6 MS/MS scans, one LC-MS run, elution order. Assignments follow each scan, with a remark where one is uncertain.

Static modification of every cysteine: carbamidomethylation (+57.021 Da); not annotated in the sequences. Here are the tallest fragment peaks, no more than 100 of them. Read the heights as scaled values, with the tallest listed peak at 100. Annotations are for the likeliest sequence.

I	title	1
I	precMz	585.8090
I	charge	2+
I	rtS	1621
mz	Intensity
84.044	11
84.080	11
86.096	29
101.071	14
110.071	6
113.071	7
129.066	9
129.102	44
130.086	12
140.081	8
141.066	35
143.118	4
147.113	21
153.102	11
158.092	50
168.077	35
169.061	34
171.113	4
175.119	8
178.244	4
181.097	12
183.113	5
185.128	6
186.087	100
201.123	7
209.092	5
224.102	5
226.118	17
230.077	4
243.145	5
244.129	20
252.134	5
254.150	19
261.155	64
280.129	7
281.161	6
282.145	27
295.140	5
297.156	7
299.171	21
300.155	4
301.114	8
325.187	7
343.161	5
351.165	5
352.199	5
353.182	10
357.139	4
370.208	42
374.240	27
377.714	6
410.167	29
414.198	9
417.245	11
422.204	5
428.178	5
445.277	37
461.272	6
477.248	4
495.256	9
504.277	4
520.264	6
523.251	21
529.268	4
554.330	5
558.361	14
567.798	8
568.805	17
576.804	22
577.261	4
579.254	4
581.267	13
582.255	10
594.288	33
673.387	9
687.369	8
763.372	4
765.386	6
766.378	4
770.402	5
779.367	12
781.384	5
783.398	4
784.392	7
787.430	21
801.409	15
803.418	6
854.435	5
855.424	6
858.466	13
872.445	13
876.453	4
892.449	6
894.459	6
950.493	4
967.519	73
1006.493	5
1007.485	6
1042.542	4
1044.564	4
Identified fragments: 158.09 (y1-NH3), 86.10 (Imm-L/I), 576.80 (precursor-H2O^2+), 254.15 (b3-H2O), 84.04 (Imm-E-H2O), 417.25 (y3), 175.12 (y1), 201.12 (b2), 520.26 (y9-H2O^2+), 110.07 (Imm-H), 183.11 (b2-H2O), 529.27 (y9^2+), 504.28 (y4)
Peptide call: ISAEH(ox)LSIER
How sure: less likely, 35%

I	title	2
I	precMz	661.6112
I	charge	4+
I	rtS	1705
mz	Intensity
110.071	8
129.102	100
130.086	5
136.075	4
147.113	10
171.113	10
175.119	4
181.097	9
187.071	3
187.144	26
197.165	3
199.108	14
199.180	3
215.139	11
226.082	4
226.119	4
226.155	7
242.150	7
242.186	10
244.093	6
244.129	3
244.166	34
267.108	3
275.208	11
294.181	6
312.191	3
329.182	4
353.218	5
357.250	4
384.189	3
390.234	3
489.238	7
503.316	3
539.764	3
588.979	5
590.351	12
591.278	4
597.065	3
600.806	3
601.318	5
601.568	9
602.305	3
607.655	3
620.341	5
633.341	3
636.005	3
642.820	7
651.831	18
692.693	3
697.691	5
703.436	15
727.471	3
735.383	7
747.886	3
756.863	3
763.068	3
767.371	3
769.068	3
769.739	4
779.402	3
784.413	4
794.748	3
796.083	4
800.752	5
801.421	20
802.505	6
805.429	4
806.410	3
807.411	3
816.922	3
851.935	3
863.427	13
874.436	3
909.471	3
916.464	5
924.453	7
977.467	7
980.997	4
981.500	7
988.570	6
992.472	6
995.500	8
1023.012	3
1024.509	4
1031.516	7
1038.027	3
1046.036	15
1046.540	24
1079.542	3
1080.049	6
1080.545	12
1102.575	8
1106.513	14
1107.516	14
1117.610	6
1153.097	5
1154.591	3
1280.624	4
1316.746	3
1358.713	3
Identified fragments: 129.10 (y1-H2O), 244.17 (y2), 1046.54 (y18^2+ iso1), 801.42 (y21^3+), 1046.04 (y18^2+), 147.11 (y1), 242.19 (b2), 601.57 (y21^4+ iso1), 1102.58 (y19^2+), 110.07 (Imm-H), 995.50 (y17^2+), 226.16 (y2-H2O), 735.38 (y19^3+), 294.18 (internal PTI-H2O), 601.32 (y21^4+), 1153.10 (y20^2+), 697.69 (y18^3+), 800.75 (b21^3+), 130.09 (y1-NH3), 357.25 (y3), 807.41 (y13-H2O^2+), 851.94 (y14^2+), 816.92 (b15^2+), 727.47 (y6), 747.89 (y12^2+), 769.07 (y20^3+), 312.19 (internal PTI), 763.07 (b20^3+), 633.34 (y22^4+)
Peptide call: IKPTITSSLAHH(ox)ESNHFKELLPK
How sure: about even, 45%
Close rivals: IKPTITSSLAHHESNH(ox)FKELLPK - less likely, 20%; IKPTITSSLAH(ox)HESNHFKELLPK - less likely, 5%
The peaks do not settle the modification site.

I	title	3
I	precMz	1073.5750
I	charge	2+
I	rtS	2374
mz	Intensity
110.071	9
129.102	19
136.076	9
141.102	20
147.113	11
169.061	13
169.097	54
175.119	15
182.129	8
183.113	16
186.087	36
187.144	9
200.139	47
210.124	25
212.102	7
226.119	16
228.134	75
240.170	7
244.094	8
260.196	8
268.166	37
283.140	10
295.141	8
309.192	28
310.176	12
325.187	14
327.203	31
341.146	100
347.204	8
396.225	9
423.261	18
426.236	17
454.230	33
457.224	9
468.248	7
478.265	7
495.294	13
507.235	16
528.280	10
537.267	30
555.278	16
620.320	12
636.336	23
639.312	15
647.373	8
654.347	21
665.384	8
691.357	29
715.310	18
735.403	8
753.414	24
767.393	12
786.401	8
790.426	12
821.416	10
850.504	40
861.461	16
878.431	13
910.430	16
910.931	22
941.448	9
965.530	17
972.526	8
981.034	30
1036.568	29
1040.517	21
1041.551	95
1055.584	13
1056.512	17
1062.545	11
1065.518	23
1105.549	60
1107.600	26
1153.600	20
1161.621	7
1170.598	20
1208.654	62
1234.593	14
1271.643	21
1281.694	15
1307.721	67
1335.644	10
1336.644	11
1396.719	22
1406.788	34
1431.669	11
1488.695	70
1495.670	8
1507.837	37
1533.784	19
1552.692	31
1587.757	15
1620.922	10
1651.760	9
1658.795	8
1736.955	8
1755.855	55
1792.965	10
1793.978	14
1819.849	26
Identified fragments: 341.15 (internal PAGD), 1307.72 (y12), 1208.65 (y11), 850.50 (y7), 1507.84 (y14), 186.09 (b2), 1406.79 (y13), 454.23 (internal PAGDL), 981.03 (y19^2+), 1036.57 (y9), 1107.60 (y10), 129.10 (y1-H2O), 423.26 (y3), 965.53 (y8), 226.12 (internal PAG), 555.28 (internal PAGDLT), 639.31 (b7), 1793.98 (y17 iso1), 169.06 (b2-NH3), 1336.64 (b15-NH3), 147.11 (y1), 1792.97 (y17), 1335.64 (b15-H2O), 1620.92 (y15), 283.14 (b3), 821.42 (b9-H2O), 136.08 (Imm-Y), 260.20 (y2), 972.53 (y19-NH3^2+), 244.09 (internal AGD)
Peptide call: GQPAGDLTVVTAADGK(ac)TVYLK
How sure: more likely than not, 75%

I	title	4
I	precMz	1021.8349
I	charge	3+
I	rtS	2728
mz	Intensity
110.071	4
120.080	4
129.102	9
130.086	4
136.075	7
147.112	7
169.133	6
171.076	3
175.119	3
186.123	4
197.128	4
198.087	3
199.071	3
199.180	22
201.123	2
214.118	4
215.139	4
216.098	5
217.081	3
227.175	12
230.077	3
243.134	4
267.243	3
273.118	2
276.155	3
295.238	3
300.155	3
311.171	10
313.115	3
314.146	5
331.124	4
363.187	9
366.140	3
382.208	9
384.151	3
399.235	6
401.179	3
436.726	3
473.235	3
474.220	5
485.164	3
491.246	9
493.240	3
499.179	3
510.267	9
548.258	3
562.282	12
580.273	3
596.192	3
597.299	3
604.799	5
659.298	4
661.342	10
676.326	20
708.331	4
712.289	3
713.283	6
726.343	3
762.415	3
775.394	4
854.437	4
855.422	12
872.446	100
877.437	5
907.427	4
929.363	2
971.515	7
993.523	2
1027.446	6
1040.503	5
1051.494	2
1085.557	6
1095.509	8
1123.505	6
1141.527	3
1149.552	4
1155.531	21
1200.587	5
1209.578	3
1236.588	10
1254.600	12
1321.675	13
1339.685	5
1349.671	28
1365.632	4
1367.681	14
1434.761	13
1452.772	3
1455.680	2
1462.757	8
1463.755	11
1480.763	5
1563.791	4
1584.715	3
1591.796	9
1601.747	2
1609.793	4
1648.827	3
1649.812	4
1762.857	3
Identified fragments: 872.45 (y8), 1349.67 (b11-H2O), 199.18 (a2), 1155.53 (b9), 676.33 (y6), 1367.68 (b11), 562.28 (y5), 1254.60 (b10), 227.18 (b2), 855.42 (y8-NH3), 1463.76 (b12-H2O iso1), 1236.59 (b10-H2O), 311.17 (internal NVP), 363.19 (y3), 382.21 (internal PVNA), 510.27 (internal PVNAQ), 1591.80 (b13), 129.10 (y1-H2O), 491.25 (y4), 1462.76 (b12-H2O), 971.52 (y9), 147.11 (y1), 136.08 (Imm-Y), 1085.56 (y10), 169.13 (internal VP-CO), 877.44 (b7), 1040.50 (b8), 474.22 (y4-NH3), 1480.76 (b12), 314.15 (internal NAQ), 1339.69 (a11), 1200.59 (y11), 216.10 (internal NT), 197.13 (internal VP), 659.30 (y6-NH3), 331.12 (internal NTD), 854.44 (y8-H2O), 775.39 (y7), 214.12 (internal NV), 186.12 (internal NV-CO), 130.09 (y1-NH3), 215.14 (internal IT), 473.24 (y4-H2O), 384.15 (internal E(-h2o)GNT), 1452.77 (a12), 217.08 (internal TD), 199.07 (internal TD-H2O), 436.73 (y8^2+), 762.42 (b6), 1762.86 (b15), 230.08 (internal DN), 597.30 (internal PVNAQS), 1648.83 (b14), 313.12 (internal NTD-H2O), 401.18 (internal NAQS), 198.09 (internal NT-H2O), 276.16 (y2), 1455.68 (y14-NH3), 273.12 (internal GNT)
Peptide call: IITDYRDYDVLIE(-h2o)GNTDNVPVNAQSEK
How sure: more likely than not, 75%

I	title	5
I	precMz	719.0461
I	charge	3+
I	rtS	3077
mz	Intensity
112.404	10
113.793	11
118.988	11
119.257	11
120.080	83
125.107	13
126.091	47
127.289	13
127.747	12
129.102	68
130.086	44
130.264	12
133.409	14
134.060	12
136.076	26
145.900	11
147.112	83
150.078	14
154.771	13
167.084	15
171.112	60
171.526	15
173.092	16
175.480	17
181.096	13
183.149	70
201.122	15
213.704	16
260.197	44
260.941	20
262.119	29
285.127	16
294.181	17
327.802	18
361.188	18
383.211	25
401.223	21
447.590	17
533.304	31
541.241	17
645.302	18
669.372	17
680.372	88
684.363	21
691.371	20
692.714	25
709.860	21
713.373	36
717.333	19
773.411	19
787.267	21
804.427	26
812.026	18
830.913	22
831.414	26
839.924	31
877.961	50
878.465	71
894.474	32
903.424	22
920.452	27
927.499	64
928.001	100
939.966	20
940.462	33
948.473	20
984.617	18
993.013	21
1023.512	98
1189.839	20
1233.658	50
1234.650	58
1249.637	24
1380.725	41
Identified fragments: 928.00 (y16^2+ iso1), 147.11 (y1), 120.08 (Imm-F), 878.47 (y15^2+ iso1), 129.10 (y1-H2O), 927.50 (y16^2+), 171.11 (b1), 877.96 (y15^2+), 1233.66 (y11), 260.20 (y2), 130.09 (y1-NH3), 1380.73 (y12), 713.37 (precursor-NH3^3+), 940.46 (b16-NH3^2+ iso1), 804.43 (y14^2+), 831.41 (b14-NH3^2+ iso1), 383.21 (b3-H2O), 830.91 (b14-NH3^2+), 993.01 (y17^2+), 401.22 (b3), 939.97 (b16-NH3^2+), 948.47 (b16^2+), 645.30 (b5-NH3), 361.19 (internal VFN), 285.13 (b2-NH3)
Peptide call: (ac)-KMVFNIFGADRIDQFAIK
How sure: about even, 40%

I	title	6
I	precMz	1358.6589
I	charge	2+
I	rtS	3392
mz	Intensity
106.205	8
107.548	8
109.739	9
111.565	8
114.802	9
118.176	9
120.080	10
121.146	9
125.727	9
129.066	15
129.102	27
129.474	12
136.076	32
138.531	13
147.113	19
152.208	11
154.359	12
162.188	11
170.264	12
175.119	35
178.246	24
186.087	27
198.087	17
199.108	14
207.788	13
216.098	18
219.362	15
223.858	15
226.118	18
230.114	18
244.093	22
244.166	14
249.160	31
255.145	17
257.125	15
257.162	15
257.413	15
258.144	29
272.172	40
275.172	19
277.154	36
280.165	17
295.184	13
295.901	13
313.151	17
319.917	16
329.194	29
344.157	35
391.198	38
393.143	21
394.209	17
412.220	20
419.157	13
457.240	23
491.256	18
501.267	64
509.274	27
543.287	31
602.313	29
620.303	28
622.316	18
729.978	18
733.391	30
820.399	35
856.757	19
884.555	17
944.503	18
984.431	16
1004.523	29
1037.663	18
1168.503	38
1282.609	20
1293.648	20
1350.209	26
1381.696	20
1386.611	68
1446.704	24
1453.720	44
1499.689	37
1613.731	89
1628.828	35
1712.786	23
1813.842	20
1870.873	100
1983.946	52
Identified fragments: 1870.87 (y17), 1613.73 (y14), 1983.95 (y18), 272.17 (y2), 391.20 (b3), 1499.69 (y13), 277.15 (b2), 344.16 (internal NTQ), 175.12 (y1), 136.08 (Imm-Y), 249.16 (a2), 733.39 (b6), 1004.52 (b9), 258.14 (internal GTV), 620.30 (b5), 1712.79 (y15), 457.24 (internal INTQ), 1813.84 (y16), 255.15 (y2-NH3), 120.08 (Imm-F)
Peptide call: YINTQLLGTVNFSNWFGGYTGE(-h2o)PR
How sure: less likely, 15%
Close rivals: YINTQLLGTVNFS(-h2o)NWFGGYTGEPR - less likely, 10%; YINTQLLGTVNFSNWFGGYT(-h2o)GEPR - less likely, 10%
The peaks do not settle the modification site.

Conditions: Sample origin: Prevotella intermedia ATCC 25611 = DSM 20706. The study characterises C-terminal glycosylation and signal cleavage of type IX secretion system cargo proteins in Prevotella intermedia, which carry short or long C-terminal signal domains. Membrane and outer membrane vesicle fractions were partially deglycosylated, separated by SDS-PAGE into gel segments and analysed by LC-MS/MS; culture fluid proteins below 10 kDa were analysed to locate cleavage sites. The proteins underwent trypsin digestion. Tandem mass spectra were obtained on Orbitrap Fusion Lumos.